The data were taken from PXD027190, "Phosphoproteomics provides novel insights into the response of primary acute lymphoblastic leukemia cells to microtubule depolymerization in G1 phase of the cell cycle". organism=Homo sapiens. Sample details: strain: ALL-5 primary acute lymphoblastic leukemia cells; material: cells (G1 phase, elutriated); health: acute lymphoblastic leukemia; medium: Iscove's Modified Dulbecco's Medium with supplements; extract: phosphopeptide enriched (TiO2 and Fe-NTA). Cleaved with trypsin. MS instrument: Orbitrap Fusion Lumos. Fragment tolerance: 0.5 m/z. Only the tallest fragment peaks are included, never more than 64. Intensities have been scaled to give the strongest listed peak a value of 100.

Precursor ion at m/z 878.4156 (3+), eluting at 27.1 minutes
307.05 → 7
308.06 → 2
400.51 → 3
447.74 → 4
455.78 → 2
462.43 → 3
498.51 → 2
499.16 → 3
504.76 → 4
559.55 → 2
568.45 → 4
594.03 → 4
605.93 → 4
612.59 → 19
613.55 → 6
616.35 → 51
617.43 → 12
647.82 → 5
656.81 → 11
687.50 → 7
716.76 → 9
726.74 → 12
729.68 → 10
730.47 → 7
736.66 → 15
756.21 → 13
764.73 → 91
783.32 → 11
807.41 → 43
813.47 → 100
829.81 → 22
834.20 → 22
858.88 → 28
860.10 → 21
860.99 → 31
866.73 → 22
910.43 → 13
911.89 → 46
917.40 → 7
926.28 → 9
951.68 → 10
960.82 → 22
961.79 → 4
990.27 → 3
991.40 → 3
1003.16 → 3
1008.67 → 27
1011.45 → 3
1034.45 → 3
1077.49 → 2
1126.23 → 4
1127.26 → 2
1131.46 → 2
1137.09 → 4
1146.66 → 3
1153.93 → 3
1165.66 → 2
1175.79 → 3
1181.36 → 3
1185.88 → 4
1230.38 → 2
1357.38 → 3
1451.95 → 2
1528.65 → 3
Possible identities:
#1 (tmt)-RLIPNATGTGTFS(ph)PGAS(ph)PGSEAR	0.95
Modified residues: a TMT 6/10/11-plex tag on the N-terminus, phosphorylation on S13 and phosphorylation on S17
Formula: C103[13C]4H176N31[15N]O41P2
Calculated mass: 2632.2251 Da
Precursor mass error: -0.0 ppm
Intensity explained: 53%
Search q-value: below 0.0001
Protein: Serine/threonine-protein kinase N1 (PKN1, Q16512)
Protein's organism: Homo sapiens
Neutral mass: 2632.225 Da
Residues whose order the peaks leave open: R1-I3, P4-T9, F12-S13, P14-A16, P18-G19, S20-A22
Fragment ions: [(307.05, "b3^2+"), (455.78, "y10-98^2+"), (462.43, "y4"), (504.76, "y10^2+"), (605.93, "b10^2+"), (612.59, "b3"), (613.55, "b3 isotope"), (616.35, "y6"), (617.43, "y6 isotope"), (656.81, "b11^2+"), (764.73, "b13-98^2+"), (783.32, "y7"), (813.47, "b13^2+ or y9-98"), (866.73, "a6"), (910.43, "y10-98"), (926.28, "b16^2+"), (960.82, "b17-98^2+"), (991.40, "y10-17"), (1008.67, "y10"), (1011.45, "y20^2+"), (1077.49, "y11-98"), (1153.93, "b9"), (1181.36, "b22-98^2+"), (1230.38, "b22^2+")]